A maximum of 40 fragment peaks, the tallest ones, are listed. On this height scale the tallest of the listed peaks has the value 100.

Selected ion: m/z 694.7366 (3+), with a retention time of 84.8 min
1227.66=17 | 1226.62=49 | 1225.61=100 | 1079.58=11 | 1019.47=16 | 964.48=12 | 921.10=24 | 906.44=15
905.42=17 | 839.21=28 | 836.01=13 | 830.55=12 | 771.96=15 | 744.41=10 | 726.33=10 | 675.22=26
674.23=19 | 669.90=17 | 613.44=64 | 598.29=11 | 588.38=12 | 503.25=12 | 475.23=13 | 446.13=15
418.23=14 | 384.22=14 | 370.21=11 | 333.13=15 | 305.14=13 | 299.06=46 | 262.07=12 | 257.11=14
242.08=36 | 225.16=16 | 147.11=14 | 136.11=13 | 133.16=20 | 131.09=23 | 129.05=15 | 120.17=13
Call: IQGIGAGFIPANLDLKLVDK (probable, 90%)
Chemical formula: C96H160N24O27
Precursor error: -0.2 ppm
Intensity explained: 61%
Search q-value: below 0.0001
Annotated peaks: 120.17 imm. F; 129.05 y1-H2O; 147.11 y1; 225.16 b2-NH3; 242.08 b2; 262.07 y2; 299.06 b3; 384.22 a4; 613.44 y11^2; 669.90 y12^2; 675.22 b14-H2O^2; 726.33 b8-H2O; 744.41 b8; 771.96 y14^2; 830.55 y7; 836.01 y16^2; 921.10 y18^2; 1225.61 y11; 1226.62 y11 13C

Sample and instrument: The peptides come from proteins digested with trypsin. The fragmentation method was HCD, and the measurements were made on Orbitrap Fusion. The fragment scans are low resolution (about ±0.5 m/z).